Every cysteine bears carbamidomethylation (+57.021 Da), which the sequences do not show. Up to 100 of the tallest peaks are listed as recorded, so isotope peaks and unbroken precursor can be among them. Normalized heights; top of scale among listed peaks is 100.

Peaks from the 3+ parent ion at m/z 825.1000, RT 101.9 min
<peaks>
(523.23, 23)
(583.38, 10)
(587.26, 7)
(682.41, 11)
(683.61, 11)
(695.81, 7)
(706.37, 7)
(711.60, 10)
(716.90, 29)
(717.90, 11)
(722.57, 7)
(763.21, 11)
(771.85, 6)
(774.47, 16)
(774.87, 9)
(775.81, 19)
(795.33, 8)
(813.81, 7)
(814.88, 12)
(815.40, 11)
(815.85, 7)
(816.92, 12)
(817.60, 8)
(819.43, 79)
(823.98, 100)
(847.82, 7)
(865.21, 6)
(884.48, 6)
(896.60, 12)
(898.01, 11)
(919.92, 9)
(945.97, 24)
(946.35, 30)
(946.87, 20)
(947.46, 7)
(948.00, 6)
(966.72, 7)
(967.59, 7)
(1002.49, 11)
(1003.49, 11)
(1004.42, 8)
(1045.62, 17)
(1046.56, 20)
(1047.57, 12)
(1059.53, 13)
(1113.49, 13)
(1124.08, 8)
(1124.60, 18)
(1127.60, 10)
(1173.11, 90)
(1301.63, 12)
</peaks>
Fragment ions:
706.37,y(7)
819.43,y(8)
1045.62,y(10)
523.23,y(10)++
587.26,y(11)++
716.90,y(13)++
774.47,y(14)++
896.60,y(16)++
946.35,y(17)++
1002.49,y(18)++
1059.53,y(19)++
1173.11,y(21)++
583.38,b(5)
682.41,b(6)
884.48,b(15)++
919.92,b(16)++
1113.49,b(20)++
Top candidate: KVELLVEDDVCKPEIATNTATK
Probability correct: 99%
Chemical formula: C106H181N27O38S
Matched intensity: 46%
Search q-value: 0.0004
Source protein: Branched-chain amino acid ABC transporter periplasmic protein (dsmv_0753, S7UUK5)
Protein positions: 72-93
Species: Desulfococcus multivorans
Precursor neutral mass: 2472.278 Da
Stretches of unproven order: V2-E3, E7-D8, V10-C11, P13-E14, T17-A20, T21-K22

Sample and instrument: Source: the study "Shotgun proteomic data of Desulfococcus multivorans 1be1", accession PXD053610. The sample is from Desulfococcus multivorans DSM 2059. Sample details: strain: 1be1 (DSM 2059); material: cells; extract: whole-cell lysate, tryptic digest (soluble proteins, shotgun). Peptides were produced with trypsin as the protease. These spectra were measured on Bruker Daltonics amaZon series. MS2 resolution: low (0.5 m/z tolerance).